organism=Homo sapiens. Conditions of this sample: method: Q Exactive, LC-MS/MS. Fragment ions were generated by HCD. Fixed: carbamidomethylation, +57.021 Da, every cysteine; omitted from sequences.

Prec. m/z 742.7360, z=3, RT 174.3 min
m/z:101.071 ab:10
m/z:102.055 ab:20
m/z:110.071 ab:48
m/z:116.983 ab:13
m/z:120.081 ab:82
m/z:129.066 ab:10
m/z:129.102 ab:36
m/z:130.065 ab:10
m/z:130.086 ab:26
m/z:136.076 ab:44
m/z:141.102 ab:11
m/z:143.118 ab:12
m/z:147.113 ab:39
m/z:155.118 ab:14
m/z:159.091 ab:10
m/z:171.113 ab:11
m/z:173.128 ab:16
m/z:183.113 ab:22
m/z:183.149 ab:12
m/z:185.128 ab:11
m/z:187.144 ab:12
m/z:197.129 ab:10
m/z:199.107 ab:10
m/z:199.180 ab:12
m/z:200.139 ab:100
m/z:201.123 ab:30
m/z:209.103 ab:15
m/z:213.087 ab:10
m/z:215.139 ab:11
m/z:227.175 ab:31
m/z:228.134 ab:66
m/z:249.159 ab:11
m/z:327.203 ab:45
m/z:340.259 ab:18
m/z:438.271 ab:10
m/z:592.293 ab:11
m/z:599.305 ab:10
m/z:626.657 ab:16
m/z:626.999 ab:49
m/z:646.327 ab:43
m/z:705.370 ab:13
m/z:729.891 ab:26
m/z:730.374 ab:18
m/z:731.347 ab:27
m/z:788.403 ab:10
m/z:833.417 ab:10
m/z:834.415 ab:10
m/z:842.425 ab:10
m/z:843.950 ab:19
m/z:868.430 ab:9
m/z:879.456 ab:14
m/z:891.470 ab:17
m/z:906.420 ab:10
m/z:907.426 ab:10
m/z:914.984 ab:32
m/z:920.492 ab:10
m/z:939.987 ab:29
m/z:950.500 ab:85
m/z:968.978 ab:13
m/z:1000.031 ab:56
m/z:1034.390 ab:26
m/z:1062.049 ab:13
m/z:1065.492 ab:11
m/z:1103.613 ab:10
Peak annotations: 101.071 = immonium Q | 102.055 = immonium E | 110.071 = immonium H | 120.081 = immonium F | 129.102 = y1-H2O+ | 130.086 = y1-NH3+ | 143.118 = int. VA-CO | 147.113 = y1+ | 171.113 = int. VA | 185.128 = int. AI | 187.144 = int. LT-CO | 197.129 = int. LT-H2O | 200.139 = a2+ | 215.139 = int. LT | 228.134 = b2+ | 327.203 = b3+ | 592.293 = y5+ | 705.370 = y6+ | 729.891 = y12++ | 834.415 = y7+ | 843.950 = y14++ | 879.456 = y15++ | 914.984 = y16++ | 950.500 = y17++ | 1000.031 = y18++
Top hit: NLVAAAIDARIFHELTQTDK
Estimated confidence: 0.99
Calculated mass: 2225.1804 Da
Error: +2.6 ppm
Intensity explained: 55%
Backbone bonds with an ion: 10 of 19
Protein match: C-1-tetrahydrofolate synthase, cytoplasmic (MTHFD1, P11586)
Location: 454-473
Species: Homo sapiens
Measured neutral mass: 2225.186 Da
Order not fixed by the main ion series: N1-L2, I7-D8, A9-H13, T16-D19